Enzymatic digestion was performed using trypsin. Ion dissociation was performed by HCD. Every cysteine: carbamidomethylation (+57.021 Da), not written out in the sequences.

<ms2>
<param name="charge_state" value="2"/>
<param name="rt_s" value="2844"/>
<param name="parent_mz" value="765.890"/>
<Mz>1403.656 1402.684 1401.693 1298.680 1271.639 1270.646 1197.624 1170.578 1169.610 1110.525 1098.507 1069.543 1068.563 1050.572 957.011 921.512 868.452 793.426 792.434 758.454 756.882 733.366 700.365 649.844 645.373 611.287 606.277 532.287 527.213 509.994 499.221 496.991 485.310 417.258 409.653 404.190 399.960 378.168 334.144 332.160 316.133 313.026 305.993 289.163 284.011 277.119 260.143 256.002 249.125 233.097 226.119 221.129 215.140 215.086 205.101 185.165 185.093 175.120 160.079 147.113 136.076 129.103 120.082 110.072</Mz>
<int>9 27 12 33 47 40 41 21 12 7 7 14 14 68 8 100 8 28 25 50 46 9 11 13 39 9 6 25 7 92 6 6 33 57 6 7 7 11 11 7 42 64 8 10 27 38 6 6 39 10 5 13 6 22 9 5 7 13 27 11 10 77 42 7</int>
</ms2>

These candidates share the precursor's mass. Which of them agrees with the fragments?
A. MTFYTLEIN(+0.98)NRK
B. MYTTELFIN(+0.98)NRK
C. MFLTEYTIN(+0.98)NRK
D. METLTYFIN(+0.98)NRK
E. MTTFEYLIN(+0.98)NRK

E
b and y ion matches: 8 for A, 6 for B, 5 for C, 7 for D and 13 for E.

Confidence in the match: 99%
Assignments: 147.113 [y1] | 417.258 [y3] | 532.287 [y4] | 645.373 [y5] | 758.454 [y6] | 921.512 [y7] | 1050.572 [y8] | 1197.624 [y9] | 1298.680 [y10] | 649.844 [y10^2+] | 700.365 [y11^2+] | 233.097 [b2] | 334.144 [b3] | 129.103 [y1-18] | 215.086 [b2-18] | 316.133 [b3-18] | 205.101 [a2] | 756.882 [precursor-18^2+] | 221.129 [internal TF-28] | 249.125 [internal TF] | 277.119 [internal FE] | 378.168 [internal TFE] | 120.082 [F immonium] | 136.076 [Y immonium]